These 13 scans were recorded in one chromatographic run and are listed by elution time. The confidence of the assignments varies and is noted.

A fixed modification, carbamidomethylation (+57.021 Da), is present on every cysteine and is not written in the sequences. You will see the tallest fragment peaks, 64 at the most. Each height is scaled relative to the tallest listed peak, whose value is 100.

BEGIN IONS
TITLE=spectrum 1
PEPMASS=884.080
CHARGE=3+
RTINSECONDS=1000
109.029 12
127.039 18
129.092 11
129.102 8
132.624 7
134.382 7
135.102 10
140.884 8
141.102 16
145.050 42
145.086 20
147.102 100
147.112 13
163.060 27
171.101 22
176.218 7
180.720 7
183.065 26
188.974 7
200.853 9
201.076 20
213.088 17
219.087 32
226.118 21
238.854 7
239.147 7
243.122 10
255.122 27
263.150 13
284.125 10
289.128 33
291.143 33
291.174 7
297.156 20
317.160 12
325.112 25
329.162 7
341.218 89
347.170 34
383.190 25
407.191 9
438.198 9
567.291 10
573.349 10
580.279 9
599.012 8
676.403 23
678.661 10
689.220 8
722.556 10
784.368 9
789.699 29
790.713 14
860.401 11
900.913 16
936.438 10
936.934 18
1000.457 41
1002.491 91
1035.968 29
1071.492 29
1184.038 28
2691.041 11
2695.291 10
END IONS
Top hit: APDPQAAGAAGGEGGAASGSSDRPASGQPR (prob. 60%)
Peak identities: 900.91 -> y20++; 936.44 -> y21++; 1000.46 -> y23++; 1035.97 -> y24++; 1071.49 -> y25++; 1184.04 -> y27++; 789.70 -> y27+++; 860.40 -> y29+++; 284.13 -> b3; 580.28 -> b6; 141.10 -> a2; 936.93 -> y21++ M+1

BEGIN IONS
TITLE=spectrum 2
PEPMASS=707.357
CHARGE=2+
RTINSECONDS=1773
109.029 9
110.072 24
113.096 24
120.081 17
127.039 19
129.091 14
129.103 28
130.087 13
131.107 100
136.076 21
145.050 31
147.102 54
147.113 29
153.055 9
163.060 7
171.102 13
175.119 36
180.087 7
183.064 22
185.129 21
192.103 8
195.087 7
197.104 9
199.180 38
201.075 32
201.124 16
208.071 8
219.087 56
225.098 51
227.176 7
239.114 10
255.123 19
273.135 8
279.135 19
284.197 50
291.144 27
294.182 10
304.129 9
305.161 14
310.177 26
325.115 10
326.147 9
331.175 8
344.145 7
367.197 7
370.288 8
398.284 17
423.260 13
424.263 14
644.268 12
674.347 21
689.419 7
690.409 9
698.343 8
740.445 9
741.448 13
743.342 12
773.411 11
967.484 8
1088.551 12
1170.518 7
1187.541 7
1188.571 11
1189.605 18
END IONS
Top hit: no confident match

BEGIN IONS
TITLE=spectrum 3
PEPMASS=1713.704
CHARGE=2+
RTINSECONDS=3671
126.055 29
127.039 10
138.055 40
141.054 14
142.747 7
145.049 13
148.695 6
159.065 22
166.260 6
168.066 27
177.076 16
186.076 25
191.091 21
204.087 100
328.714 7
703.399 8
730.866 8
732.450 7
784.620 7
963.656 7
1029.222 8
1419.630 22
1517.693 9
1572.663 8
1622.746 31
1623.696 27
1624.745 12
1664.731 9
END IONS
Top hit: no peptide assigned

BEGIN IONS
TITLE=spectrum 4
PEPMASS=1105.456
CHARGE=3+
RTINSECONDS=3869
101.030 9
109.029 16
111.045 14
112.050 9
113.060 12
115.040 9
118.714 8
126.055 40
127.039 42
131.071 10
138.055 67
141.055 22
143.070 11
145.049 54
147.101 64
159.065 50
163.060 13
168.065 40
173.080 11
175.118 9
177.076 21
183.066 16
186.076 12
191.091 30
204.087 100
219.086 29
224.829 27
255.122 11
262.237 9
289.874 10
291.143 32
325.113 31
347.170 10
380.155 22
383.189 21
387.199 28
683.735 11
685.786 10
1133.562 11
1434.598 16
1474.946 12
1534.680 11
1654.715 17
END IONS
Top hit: unknown

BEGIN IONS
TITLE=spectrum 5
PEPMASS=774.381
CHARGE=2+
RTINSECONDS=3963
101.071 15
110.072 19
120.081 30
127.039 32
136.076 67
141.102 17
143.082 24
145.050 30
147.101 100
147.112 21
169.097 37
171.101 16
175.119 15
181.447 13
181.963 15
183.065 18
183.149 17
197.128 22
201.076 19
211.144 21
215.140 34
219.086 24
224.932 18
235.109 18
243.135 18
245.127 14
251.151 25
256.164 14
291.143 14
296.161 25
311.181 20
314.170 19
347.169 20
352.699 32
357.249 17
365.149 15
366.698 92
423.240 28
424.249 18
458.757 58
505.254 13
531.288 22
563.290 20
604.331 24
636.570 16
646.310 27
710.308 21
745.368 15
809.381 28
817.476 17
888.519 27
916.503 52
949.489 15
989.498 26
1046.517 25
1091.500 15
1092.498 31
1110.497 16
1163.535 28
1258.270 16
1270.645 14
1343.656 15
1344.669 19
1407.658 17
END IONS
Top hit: no peptide assigned

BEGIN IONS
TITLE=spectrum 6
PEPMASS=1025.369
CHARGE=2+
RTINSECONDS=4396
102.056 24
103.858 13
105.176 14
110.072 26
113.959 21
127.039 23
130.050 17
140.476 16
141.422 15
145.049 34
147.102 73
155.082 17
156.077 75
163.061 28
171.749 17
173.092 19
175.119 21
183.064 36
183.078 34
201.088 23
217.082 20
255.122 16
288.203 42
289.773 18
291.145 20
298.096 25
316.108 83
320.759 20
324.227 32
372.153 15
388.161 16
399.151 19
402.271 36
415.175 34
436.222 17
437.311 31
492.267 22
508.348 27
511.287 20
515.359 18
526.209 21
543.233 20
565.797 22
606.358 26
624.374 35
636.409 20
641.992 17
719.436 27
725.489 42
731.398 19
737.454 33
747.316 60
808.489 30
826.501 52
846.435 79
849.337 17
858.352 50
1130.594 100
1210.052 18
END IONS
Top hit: unidentified

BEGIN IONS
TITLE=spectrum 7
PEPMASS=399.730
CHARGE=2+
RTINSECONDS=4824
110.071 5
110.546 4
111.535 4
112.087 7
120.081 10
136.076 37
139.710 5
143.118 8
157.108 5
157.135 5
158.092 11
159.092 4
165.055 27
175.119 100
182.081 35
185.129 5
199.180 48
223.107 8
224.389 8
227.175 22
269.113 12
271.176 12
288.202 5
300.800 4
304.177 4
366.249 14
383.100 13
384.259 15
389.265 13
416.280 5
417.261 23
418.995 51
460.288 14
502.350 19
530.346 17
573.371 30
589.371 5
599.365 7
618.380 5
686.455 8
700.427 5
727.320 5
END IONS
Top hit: unassigned

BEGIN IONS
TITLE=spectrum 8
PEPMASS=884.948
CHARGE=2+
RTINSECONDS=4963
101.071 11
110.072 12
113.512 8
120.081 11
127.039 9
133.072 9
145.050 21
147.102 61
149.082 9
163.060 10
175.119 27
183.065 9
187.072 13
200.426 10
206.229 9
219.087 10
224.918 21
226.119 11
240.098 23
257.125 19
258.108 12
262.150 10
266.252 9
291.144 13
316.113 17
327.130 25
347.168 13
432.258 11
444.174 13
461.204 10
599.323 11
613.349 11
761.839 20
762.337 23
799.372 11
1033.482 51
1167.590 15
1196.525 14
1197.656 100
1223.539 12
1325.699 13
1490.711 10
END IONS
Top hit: DAEQQPAGELQAVAVSR (prob. 90%)
Peak identities: 175.12 -> y1; 262.15 -> y2; 432.26 -> y4; 1197.66 -> y12; 599.32 -> y12++; 1325.70 -> y13; 187.07 -> b2; 316.11 -> b3; 444.17 -> b4; 1490.71 -> b15-NH3; 226.12 -> PAG internal; 240.10 -> AGE-H2O internal; 258.11 -> AGE internal; 101.07 -> Q immonium

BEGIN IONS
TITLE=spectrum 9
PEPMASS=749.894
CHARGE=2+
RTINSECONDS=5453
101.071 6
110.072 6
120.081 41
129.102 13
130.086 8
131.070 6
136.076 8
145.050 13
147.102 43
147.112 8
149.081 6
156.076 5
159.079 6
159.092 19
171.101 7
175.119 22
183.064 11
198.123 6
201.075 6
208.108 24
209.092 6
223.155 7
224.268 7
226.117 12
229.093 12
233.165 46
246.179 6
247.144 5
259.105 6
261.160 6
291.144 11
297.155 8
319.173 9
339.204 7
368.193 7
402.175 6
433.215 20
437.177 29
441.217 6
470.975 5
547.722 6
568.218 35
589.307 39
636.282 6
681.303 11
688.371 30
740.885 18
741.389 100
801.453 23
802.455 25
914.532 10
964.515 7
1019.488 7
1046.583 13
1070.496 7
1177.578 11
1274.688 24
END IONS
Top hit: QPGGNMLLVGVGGSGR (prob. 98%)
Peak identities: 175.12 -> y1; 319.17 -> y3; 433.22 -> y5; 589.31 -> y7; 688.37 -> y8; 801.45 -> y9; 914.53 -> y10; 226.12 -> b2; 208.11 -> b2-H2O; 209.09 -> b2-NH3; 437.18 -> b5-NH3; 568.22 -> b6-NH3; 681.30 -> b7-NH3; 101.07 -> a1; 198.12 -> a2; 740.89 -> precursor-H2O++; 741.39 -> precursor-NH3++; 229.09 -> GGN internal; 259.11 -> GGSG internal

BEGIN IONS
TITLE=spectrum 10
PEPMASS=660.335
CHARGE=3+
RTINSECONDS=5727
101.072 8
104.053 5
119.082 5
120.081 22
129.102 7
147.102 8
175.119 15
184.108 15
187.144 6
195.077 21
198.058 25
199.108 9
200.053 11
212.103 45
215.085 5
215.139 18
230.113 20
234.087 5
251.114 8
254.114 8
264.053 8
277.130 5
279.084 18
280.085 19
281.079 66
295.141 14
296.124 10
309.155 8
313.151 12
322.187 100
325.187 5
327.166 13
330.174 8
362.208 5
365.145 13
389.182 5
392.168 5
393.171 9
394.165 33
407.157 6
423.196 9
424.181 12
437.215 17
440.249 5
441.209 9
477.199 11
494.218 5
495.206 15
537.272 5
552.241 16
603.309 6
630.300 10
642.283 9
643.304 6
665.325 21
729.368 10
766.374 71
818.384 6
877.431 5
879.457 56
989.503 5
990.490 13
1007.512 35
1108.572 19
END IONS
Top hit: no confident match
A peptide near this m/z would explain some peaks: NPTQITLDDFR, charge 2, m/z 660.34; its peaks: 175.12 -> y1; 212.10 -> b2; 313.15 -> b3; 322.19 -> y2; 437.22 -> y3; 441.21 -> b4; 552.24 -> y4; 665.33 -> y5; 766.37 -> y6; 879.46 -> y7; 1007.51 -> y8

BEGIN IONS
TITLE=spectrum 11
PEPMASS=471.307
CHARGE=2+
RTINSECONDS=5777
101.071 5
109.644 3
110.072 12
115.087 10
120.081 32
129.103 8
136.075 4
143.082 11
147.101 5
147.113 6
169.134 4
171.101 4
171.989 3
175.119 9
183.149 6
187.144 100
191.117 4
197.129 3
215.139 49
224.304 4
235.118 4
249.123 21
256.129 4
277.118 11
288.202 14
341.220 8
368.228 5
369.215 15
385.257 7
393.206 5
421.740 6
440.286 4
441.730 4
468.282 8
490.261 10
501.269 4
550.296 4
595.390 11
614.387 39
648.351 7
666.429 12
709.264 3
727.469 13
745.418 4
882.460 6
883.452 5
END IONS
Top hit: ITLLEPKK (prob. 30%)
Peak identities: 147.11 -> y1; 614.39 -> y5; 727.47 -> y6; 215.14 -> b2; 129.10 -> y1-H2O; 197.13 -> b2-H2O; 187.14 -> a2; 468.28 -> LEPK internal

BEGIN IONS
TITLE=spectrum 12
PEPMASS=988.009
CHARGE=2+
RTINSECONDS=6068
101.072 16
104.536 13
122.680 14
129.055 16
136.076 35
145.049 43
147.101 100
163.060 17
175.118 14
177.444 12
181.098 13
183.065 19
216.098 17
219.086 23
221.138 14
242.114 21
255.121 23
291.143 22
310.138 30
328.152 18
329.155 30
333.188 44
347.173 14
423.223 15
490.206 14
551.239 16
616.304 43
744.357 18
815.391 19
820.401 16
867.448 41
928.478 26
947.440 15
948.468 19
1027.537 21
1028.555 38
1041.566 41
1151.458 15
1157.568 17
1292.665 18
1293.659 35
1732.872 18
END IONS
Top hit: none found

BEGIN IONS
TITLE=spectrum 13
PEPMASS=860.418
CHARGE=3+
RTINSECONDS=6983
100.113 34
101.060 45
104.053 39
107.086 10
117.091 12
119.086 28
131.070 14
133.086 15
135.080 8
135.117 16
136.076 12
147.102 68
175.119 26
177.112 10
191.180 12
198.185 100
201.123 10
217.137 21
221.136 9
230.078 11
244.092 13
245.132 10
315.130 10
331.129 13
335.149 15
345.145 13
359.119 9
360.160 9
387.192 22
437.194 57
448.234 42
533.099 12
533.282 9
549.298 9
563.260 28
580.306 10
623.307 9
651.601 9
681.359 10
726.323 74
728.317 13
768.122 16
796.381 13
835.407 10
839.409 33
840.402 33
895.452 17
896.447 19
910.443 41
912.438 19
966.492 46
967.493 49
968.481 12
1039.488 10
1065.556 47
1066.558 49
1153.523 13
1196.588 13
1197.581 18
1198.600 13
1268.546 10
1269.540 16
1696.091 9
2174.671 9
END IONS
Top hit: unknown

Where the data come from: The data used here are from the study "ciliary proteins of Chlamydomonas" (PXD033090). The sample was sourced from Chlamydomonas reinhardtii. The study asks how different transition zone proteins control the protein composition of cilia in Chlamydomonas reinhardtii. Cilia were isolated from wild type and three transition zone mutants (tctn1, cep290, nphp4) and profiled by label-free proteomics. Sample details: strain: 21gr (CC-1690, mt+); genotype: wild type; material: cilia. The peptides come from proteins digested with trypsin. Spectra were recorded on Q Exactive HF using HCD fragmentation.